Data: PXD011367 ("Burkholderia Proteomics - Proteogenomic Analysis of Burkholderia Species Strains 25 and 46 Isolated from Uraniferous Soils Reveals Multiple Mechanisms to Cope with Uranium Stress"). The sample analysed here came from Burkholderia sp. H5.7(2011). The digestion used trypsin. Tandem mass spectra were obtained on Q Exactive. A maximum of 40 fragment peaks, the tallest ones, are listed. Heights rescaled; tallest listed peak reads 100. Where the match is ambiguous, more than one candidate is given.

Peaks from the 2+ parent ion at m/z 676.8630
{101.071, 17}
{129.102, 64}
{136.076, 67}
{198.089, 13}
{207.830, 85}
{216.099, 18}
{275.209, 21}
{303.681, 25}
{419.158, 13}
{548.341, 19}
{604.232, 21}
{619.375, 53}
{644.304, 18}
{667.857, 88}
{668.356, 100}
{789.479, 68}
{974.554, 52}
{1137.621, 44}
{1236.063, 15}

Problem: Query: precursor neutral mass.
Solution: Neutral mass = 2 × (m/z − 1.00728) = 1351.711 Da.

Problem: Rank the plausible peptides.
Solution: QSYGQGIASSVKK
How sure: secure, 99%

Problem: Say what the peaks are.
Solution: a1 101.071, y1-H2O 129.102, immonium Y 136.076, b2-H2O 198.089, b2 216.099, y2 275.209, b4-NH3 419.158, y5 548.341, b6-NH3 604.232, y6 619.375, parent-H2O++ 667.857, parent-NH3++ 668.356, y8 789.479, y10 974.554, y11 1137.621

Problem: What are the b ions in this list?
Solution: b2.